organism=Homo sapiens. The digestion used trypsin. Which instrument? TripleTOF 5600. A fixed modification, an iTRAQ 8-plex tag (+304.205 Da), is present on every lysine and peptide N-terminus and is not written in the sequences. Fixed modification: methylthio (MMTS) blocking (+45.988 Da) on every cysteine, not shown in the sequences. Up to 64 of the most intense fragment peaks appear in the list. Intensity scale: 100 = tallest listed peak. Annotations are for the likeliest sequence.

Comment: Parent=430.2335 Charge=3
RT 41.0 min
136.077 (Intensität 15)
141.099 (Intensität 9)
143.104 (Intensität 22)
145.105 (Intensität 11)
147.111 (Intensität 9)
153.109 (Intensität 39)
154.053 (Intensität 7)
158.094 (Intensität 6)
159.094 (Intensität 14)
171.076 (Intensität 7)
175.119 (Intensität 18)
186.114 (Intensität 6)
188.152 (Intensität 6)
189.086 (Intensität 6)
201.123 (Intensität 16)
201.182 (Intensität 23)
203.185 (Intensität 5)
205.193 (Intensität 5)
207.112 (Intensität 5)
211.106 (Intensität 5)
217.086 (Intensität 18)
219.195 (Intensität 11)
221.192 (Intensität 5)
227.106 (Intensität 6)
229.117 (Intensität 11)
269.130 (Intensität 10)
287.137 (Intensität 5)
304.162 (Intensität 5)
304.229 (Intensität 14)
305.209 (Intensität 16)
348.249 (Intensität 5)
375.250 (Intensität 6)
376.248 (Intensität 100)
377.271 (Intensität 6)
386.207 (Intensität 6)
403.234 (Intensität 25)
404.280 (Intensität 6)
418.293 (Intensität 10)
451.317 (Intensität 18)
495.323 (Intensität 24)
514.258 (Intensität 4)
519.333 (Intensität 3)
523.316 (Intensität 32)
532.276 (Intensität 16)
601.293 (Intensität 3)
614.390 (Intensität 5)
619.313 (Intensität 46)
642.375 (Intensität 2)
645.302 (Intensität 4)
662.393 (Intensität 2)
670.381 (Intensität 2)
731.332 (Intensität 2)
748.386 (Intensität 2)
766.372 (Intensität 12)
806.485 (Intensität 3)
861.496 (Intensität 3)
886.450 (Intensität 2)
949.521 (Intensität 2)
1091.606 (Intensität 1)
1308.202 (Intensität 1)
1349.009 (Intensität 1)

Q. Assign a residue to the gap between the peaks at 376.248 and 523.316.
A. The spacing comes out at 147.068. That corresponds to phenylalanine (F), residue mass 147.068.

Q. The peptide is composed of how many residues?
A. It has 8 residues.

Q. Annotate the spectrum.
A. 175.119 is y1 +R | 304.162 is y2 +E | 403.234 is y3 +V | 532.276 is y4 +E | 619.313 is y5 +S | 766.372 is y6 +F | 376.248 is b1 +A | 523.316 is b2 +F | 670.381 is b3 +F | 886.450 is b5 +SE | 158.094 is y1-NH3 | 287.137 is y2-NH3 | 386.207 is y3-NH3 | 514.258 is y4-H2O | 601.293 is y5-H2O | 348.249 is a1 | 495.323 is a2 | 201.123 is int EV-CO | 211.106 is int EV-H2O | 229.117 is int EV

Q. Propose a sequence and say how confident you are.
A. AFFSEVER (very strong, 99%)